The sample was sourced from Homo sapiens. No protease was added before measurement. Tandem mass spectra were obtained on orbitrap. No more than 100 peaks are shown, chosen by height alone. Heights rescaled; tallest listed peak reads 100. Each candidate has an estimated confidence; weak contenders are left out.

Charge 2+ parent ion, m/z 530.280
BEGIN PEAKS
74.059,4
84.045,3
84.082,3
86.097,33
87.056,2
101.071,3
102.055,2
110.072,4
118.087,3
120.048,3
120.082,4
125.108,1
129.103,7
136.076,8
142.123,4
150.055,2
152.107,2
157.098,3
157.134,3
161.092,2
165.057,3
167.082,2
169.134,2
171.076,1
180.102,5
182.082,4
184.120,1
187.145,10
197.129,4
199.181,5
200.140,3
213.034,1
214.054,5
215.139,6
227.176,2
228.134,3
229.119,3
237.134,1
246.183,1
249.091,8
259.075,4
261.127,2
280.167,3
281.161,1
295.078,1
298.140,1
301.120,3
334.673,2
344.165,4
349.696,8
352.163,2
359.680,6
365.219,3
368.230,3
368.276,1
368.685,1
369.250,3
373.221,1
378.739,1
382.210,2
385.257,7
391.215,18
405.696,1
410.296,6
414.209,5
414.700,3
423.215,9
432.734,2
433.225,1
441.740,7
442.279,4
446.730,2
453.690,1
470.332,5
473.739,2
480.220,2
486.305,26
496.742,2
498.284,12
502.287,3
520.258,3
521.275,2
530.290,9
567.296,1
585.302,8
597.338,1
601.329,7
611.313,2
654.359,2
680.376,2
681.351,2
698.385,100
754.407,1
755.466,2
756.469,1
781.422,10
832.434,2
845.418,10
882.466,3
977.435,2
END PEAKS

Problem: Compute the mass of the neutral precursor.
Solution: M = (m/z − 1.00728) × 2 = 1058.545 Da.

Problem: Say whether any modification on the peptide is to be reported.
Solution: Yes, specifically oxidation on M3.

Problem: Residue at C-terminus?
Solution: Leucine or isoleucine (L/I)

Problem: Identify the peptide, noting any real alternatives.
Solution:
1) LTM(+15.99)PDTPRL (99%)

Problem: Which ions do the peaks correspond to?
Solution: 74.059 is imm(T), 86.097 is imm(L/I), 187.145 is a2, 197.129 is b2-H2O, 215.139 is b2, 249.091 is TM(+15.99) internal, 344.165 is b3-H2O, 349.696 is y6^2+, 368.230 is y3-NH3, 385.257 is y3, 391.215 is y7-CH4SO^2+, 414.209 is y7-H2O^2+, 414.700 is y7-NH3^2+, 423.215 is y7^2+, 441.740 is y8-CH4SO^2+, 473.739 is y8^2+, 486.305 is y4, 498.284 is p-CH4SO^2+, 521.275 is p-H2O^2+, 601.329 is y5, 680.376 is y6-H2O, 681.351 is y6-NH3, 698.385 is y6, 781.422 is y7-CH4SO, 845.418 is y7, 882.466 is y8-CH4SO

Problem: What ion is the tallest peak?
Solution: m/z 698.385 corresponds to y6, i.e. the last 6 residues (PDTPRL), charge 1+.

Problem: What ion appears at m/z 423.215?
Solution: The ion at m/z 423.215 is y7^2+, corresponding to the last 7 residues (MPDTPRL), charge 2+.

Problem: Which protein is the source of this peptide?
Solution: SLAM family member 7 (SLAMF7, Q9NQ25), residues 320 to 328.